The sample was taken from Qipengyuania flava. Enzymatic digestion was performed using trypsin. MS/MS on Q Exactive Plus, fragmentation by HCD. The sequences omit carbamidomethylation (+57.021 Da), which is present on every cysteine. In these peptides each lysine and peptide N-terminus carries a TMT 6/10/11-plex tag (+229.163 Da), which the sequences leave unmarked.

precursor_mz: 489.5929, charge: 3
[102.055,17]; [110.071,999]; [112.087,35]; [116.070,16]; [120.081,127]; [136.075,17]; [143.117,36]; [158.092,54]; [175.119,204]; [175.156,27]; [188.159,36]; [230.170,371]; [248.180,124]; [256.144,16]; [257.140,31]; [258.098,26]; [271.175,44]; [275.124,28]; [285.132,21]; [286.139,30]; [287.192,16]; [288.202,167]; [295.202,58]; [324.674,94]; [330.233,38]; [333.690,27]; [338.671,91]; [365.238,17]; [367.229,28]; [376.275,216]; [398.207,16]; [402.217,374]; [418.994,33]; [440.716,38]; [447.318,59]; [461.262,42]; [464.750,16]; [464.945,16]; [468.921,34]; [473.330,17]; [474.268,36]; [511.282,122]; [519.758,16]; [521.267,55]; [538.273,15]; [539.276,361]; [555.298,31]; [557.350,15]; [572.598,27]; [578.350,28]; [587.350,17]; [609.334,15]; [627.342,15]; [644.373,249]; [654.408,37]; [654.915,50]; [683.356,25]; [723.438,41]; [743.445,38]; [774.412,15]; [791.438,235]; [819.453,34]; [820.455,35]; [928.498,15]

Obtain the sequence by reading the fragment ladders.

From precursor m/z 489.5929 and charge 3+, the neutral mass comes to 1465.757 Da.

y ladder from the C-terminus, baseline water + proton = 19.018:
y1 175.119: +156.101 = R
y2 288.202: +113.083 = L/I
y? 474.268: +186.066 = a gap that fits W, or A + D, or E + G (order open)
y? 587.350: +113.082 = L/I
y? 644.373: +57.023 = G
y? 791.438: +147.065 = F
y? 928.498: +137.060 = H
Between the last y ion and the whole peptide (MH+): 538.27 = residues left unassigned

Beginning at a proton (1.007), read the b ions from the N-terminus:
b1 287.192: +286.185 = G with the terminal +229.16
b2 402.217: +115.025 = D
b3 539.276: +137.059 = H

Reading, N- to C-terminus: GDHHFGL<186.066>LR (unresolved stretches are given as masses). L stands for leucine or isoleucine, which have the same mass.

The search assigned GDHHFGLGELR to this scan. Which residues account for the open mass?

186.066 = GE (calculated 186.064)
Its calculated mass is 1465.763 Da, and the precursor gives 1465.757.

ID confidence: 99%
Ion assignments:
* 110.071 = H immonium
* 402.217 = b2
* 230.170 = tag ion
* 539.276 = b3
* 644.373 = y6
* 791.438 = y7
* 175.119 = y1
* 288.202 = y2
* 120.081 = F immonium
* 511.282 = a3
* 338.671 = b4++
* 521.267 = b3-H2O
* 158.092 = y1-NH3
* 271.175 = y2-NH3
* 440.716 = b6++
* 474.268 = y4
* 112.087 = R-NH3 immonium
* 257.140 = HF-CO internal
* 275.124 = HH internal
* 285.132 = HF internal
* 102.055 = E immonium
* 587.350 = y5
* 464.750 = y8++
* 287.192 = b1
* 627.342 = y6-NH3
* 774.412 = y7-NH3
* 928.498 = y8